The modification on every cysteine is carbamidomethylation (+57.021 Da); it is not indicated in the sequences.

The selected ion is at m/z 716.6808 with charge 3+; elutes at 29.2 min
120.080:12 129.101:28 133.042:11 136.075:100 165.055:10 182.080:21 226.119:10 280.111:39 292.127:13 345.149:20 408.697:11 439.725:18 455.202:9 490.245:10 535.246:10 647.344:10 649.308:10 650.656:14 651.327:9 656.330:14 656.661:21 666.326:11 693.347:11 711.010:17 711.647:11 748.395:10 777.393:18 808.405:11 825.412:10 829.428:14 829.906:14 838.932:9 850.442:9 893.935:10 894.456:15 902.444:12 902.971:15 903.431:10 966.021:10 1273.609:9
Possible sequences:
1) CFARNKTTYNKKYQYY, 90%
Modified residues: only the fixed ones | Chemical formula: C98H142N26O27S | Theoretical neutral mass: 2147.0258 Da | Error: -2.5 ppm | Backbone bonds with an ion: 6 of 15 | From protein: Phospholipase A2, membrane associated (PLA2G2A, P14555) | Protein positions: 117-132 | Taxon: Homo sapiens
Assignments: 182.080 is y1 | 345.149 is y2 | 535.246 is b4 | 777.393 is b6 | 439.725 is b7++ | 490.245 is b8++ | 902.444 is b14++ | 748.395 is b12-NH3++ | 829.428 is b13-H2O++ | 829.906 is b13-NH3++ | 893.935 is b14-NH3++ | 133.042 is a1 | 280.111 is a2 | 711.010 is p-NH3+++ | 120.080 is Imm-F | 136.075 is Imm-Y

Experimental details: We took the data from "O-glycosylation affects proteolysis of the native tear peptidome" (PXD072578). Species of origin: Homo sapiens. The sample: material: tear fluid; extract: endogenous peptides (10 kDa filtrate). The peptides were not produced by a protease digestion step. These are HCD spectra acquired on Orbitrap Eclipse.